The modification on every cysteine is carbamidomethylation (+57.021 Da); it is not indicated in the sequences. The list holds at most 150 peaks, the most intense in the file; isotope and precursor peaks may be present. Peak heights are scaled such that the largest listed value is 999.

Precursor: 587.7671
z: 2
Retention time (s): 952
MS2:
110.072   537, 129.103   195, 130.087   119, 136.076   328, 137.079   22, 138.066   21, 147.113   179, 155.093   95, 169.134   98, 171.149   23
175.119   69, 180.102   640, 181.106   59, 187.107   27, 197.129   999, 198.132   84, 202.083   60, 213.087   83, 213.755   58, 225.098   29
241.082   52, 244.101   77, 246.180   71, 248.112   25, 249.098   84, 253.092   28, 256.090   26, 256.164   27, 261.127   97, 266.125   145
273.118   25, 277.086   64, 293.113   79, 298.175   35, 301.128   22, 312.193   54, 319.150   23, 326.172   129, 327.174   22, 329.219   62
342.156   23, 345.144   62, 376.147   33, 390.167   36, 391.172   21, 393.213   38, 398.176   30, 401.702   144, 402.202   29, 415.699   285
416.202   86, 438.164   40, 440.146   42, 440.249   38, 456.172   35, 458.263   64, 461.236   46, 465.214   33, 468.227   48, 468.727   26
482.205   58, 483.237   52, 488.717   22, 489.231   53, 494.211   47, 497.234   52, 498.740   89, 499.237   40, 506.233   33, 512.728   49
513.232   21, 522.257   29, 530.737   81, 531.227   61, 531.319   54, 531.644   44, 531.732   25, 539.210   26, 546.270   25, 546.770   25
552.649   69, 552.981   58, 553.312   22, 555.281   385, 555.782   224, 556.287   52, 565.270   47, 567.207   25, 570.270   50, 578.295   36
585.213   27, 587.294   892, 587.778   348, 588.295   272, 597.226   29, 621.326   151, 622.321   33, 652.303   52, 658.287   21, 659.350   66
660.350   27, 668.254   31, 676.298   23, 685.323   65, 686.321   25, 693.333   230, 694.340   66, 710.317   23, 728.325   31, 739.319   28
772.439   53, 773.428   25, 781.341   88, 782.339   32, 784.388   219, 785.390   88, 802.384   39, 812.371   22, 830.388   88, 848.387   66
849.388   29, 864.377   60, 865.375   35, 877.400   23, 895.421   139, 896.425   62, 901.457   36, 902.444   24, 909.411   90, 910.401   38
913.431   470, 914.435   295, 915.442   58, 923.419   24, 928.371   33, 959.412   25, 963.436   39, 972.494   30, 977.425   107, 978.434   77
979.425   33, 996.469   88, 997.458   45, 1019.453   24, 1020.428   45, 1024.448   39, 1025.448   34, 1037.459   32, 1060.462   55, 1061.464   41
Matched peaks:
mz,ion
345.144,y2
482.205,y3
597.226,y4
710.317,y5
909.411,y7
1037.459,y8
266.125,b2
465.214,b4
578.295,b5
693.333,b6
830.388,b7
415.699,b7++
497.234,b8++
1019.453,y8-H2O
1020.428,y8-NH3
248.112,b2-H2O
249.098,b2-NH3
319.150,b3-H2O
676.298,b6-NH3
812.371,b7-H2O
488.717,b8-NH3++
110.072,imm. H
136.076,imm. Y
137.079,imm. Y isotope
416.202,b7++ isotope
694.340,b6 isotope
Possible sequences:
#1 HQAQIDHYY (prob. 99%)
Modified residues: none
Elemental formula: C53H71N15O16
Theoretical neutral mass: 1173.5203 Da
Intensity explained: 19%
Backbone bonds with an ion: 7 of 8
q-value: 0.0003
Protein match: Reticulon (rtn4a, Q4G5W2)
Protein's organism: Danio rerio
Peptide ends: one end was not made by the enzyme

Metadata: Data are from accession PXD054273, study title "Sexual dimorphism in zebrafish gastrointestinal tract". The sample was obtained from Danio rerio. Experimental condition: material: gastrointestinal tract. The protease here was trypsin. Instrument and fragmentation method: Q Exactive HF, HCD.